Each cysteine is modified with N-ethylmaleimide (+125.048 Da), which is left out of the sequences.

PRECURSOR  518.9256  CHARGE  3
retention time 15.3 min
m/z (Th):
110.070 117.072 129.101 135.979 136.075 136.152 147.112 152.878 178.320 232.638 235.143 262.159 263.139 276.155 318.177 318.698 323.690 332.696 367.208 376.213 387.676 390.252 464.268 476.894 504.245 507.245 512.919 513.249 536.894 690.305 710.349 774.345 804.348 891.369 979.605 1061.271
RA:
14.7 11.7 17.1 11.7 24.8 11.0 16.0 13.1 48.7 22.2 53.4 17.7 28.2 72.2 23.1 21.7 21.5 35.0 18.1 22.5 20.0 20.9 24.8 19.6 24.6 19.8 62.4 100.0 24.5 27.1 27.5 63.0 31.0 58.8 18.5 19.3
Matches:
  RGLHSLSNGEGEGGGK (99%)
Precursor mass error: +0.2 ppm
Intensity explained: 55%
Bond coverage: 8 of 15
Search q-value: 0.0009
Peaks accounted for:
* 147.11 = y1 +K
* 318.18 = y4 +GGG
* 504.25 = y6 +GE
* 690.31 = y8 +GE
* 804.35 = y9 +N
* 891.37 = y10 +S
* 464.27 = b4
* 232.64 = b4 2+
* 276.16 = b5 2+ +S
* 332.70 = b6 2+ +L
* 376.21 = b7 2+ +S
* 129.10 = y1-H2O
* 323.69 = b6-H2O 2+
* 367.21 = b7-H2O 2+
* 512.92 = p-H2O 3+
* 513.25 = p-NH3 3+
* 110.07 = H immonium

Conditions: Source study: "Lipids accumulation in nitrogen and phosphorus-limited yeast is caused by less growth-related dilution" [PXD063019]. The study covers Yarrowia lipolytica and Rhodotorula toruloides. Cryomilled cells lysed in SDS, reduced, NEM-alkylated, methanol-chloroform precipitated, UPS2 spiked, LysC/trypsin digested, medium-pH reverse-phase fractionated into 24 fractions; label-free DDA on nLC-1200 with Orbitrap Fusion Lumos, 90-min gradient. Experimental condition: strain: IFO0880; material: cells; method: label-free data-dependent acquisition, Orbitrap Fusion Lumos. Proteins were digested with trypsin. Peptides were fragmented with HCD.